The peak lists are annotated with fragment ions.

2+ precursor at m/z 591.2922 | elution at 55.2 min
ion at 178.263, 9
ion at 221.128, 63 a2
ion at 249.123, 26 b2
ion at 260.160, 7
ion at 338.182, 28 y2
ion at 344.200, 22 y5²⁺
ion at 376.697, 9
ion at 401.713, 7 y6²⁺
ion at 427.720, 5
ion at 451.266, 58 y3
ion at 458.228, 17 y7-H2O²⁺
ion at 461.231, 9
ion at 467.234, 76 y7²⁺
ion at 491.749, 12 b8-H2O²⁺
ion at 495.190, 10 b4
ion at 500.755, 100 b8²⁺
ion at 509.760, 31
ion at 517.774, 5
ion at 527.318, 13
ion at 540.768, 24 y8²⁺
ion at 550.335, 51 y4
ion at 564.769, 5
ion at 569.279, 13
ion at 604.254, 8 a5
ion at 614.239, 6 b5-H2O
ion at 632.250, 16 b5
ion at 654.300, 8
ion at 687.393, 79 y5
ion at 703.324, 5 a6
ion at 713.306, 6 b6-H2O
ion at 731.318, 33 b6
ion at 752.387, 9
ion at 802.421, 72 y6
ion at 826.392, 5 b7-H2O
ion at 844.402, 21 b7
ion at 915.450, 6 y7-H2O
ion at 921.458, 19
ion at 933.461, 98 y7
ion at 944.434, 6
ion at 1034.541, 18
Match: TFMDHVLRY (prob. 0.99)
Modifications: none
Calculated mass: 1180.5699 Da
Bonds covered: 8 of 8
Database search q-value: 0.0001
Measured neutral mass: 1180.570 Da

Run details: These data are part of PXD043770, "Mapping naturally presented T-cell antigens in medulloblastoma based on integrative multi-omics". This sample is of Homo sapiens origin. The sample: material: brain tumor tissue; clinical group: medulloblastoma; extract: HLA class I immunoprecipitation (W6/32). Enzyme: none (no digestion step). The fragmentation method was CID, and the measurements were made on Orbitrap Fusion Lumos.